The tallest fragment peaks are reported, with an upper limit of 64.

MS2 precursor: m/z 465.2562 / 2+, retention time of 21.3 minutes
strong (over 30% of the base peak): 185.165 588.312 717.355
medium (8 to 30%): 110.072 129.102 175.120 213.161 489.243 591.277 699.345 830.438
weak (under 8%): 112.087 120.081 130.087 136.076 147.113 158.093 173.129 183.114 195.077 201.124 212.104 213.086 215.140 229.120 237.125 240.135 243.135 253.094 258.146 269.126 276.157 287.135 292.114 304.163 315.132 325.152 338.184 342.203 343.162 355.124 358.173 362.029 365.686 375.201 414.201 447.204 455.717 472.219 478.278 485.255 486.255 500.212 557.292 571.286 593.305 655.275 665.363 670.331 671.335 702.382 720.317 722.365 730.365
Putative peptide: VLEVNAER [99%]
PTMs: none; Molecular formula: C39H68N12O14; Precursor error: +0.1 ppm; Explained intensity: 71%; Source protein: rRNA biogenesis protein RRP5 (Rrp5, Q9VC94); Residues: 496-503; Protein's organism: Drosophila melanogaster; Order not shown by the fragments: none
Identified fragments: 112.087: imm. R-NH3, 158.093: y1-NH3+, 175.120: y1+, 185.165: a2+, 201.124: int(EV-CO), 213.161: b2+, 215.140: int(LE-CO), 229.120: int(EV), 243.135: int(LE), 287.135: y2-NH3+, 304.163: y2+, 315.132: int(NAE), 325.152: int(EVN-H2O), 342.203: b3+, 343.162: int(EVN), 358.173: y3-NH3+, 375.201: y3+, 414.201: int(EVNA), 472.219: y4-NH3+, 489.243: y4+, 571.286: y5-NH3+, 588.312: y5+, 699.345: y6-H2O+, 717.355: y6+, 830.438: y7+

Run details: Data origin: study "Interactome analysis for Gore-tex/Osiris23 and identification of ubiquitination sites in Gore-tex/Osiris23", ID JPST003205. This one is from Drosophila melanogaster. Proteins were proteolysed with trypsin.